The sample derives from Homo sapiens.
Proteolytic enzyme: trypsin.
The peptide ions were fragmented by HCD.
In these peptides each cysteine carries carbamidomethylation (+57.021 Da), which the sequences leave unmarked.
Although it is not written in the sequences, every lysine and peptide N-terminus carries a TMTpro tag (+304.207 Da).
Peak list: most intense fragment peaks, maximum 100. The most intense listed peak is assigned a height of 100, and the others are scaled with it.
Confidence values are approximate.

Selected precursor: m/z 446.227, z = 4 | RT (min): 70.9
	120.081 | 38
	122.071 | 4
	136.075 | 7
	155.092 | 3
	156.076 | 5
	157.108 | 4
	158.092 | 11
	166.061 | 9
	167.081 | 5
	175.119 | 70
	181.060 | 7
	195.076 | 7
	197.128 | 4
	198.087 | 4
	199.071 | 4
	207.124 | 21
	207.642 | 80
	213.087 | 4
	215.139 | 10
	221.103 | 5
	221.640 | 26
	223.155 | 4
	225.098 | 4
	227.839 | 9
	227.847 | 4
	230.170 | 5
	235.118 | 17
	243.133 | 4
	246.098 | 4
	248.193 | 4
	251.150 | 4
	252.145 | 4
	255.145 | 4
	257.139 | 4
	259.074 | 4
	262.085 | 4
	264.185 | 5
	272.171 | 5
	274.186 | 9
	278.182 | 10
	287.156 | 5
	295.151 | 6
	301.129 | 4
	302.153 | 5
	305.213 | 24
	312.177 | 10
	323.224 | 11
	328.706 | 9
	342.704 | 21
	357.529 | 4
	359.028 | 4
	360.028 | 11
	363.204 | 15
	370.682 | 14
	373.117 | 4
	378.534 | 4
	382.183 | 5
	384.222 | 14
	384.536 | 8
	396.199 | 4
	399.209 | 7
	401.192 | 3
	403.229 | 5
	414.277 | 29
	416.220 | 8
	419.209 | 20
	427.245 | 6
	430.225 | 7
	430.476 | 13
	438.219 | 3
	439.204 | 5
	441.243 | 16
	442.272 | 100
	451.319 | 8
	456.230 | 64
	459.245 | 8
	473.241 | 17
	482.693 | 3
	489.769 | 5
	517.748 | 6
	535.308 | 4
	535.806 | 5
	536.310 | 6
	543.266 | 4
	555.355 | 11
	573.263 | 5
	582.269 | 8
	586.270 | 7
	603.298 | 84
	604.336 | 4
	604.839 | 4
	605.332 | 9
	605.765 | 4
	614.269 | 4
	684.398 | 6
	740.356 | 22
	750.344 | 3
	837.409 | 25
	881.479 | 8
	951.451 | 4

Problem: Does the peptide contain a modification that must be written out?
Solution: Yes. The peptide carries the following: oxidation on M4.

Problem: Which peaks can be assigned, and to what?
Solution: 175.119 (y1 +R) | 312.177 (y2 +H) | 399.209 (y3 +S) | 456.230 (y4 +G) | 603.298 (y5 +F) | 302.153 (y5++) | 740.356 (y6 +H) | 370.682 (y6++) | 837.409 (y7 +P) | 419.209 (y7++) | 951.451 (y8 +N) | 614.269 (y10++ +EM[+15.9949]) | 442.272 (b1 +H) | 221.640 (b1++) | 555.355 (b2 +L) | 278.182 (b2++) | 684.398 (b3 +E) | 342.704 (b3++) | 416.220 (b4++ +M[+15.9949]) | 473.241 (b5++ +N) | 157.108 (y1-H2O) | 158.092 (y1-NH3) | 295.151 (y2-NH3) | 382.183 (y3-NH3) | 438.219 (y4-H2O) | 439.204 (y4-NH3) | 586.270 (y5-NH3) | 582.269 (y10-CH4SO++) | 881.479 (b5-CH4SO) | 414.277 (a1) | 430.225 (precursor-CH4SO++++) | 207.124 (int(PH-CO)) | 215.139 (int(LE-CO)) | 225.098 (int(SH)) | 235.118 (int(PH)) | 243.133 (int(LE)) | 262.085 (int(M[+15.9949]N)) | 120.081 (immonium F) | 305.213 (intact tag) | 430.476 (precursor-CH4SO++++ M+1)

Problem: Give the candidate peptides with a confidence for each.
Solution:
1. HLEM[+15.9949]NPHFGSHR (confident)

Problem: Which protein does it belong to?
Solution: ATP-dependent RNA helicase A (DHX9, Q08211), residues 669 to 680.